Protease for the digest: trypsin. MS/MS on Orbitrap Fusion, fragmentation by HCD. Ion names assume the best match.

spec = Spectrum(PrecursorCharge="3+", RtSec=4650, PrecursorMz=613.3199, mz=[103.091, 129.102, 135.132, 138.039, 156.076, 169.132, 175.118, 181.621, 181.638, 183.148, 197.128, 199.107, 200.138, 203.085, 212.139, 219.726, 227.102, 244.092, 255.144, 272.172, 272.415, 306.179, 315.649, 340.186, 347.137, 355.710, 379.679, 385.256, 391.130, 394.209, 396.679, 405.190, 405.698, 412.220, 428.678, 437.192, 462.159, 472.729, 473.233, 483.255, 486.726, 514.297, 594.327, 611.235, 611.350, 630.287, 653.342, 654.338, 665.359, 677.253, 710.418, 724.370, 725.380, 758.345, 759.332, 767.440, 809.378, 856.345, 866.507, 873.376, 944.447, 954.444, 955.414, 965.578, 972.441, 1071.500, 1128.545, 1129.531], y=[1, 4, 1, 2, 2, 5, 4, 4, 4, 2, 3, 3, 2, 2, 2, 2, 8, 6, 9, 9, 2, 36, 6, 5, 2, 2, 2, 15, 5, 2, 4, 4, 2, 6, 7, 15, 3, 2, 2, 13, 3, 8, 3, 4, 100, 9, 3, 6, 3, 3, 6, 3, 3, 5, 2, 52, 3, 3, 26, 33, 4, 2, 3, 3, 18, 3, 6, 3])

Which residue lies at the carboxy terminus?
Arginine, R.

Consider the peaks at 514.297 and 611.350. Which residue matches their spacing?
Spacing 97.053 -> proline (P), residue mass 97.053.

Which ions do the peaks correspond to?
y1+ 175.118 | y2+ 272.172 | y3+ 385.256 | y4+ 514.297 | y5+ 611.350 | y5++ 306.179 | y6+ 710.418 | y6++ 355.710 | y7+ 767.440 | y8+ 866.507 | y9+ 965.578 | b2+ 197.128 | b4+ 412.220 | b5+ 483.255 | b6+ 630.287 | b7+ 758.345 | b8+ 873.376 | b9+ 972.441 | y2-NH3+ 255.144 | y5-NH3+ 594.327 | b4-H2O+ 394.209 | b8-CH4SO+ 809.378 | b8-NH3+ 856.345 | b9-NH3+ 955.414 | a2+ 169.132 | a9+ 944.447 | int PE-CO 199.107 | int PE 227.102 | int QD 244.092 | int PEI 340.186 | int QAM(ox) 347.137 | int M(ox)QD 391.130

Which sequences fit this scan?
PVSQAM(ox)QDVVGVPEIPR (0.99)

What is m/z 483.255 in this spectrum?
It is b5+ at m/z 483.255: the first 5 residues (PVSQA), charge 1+.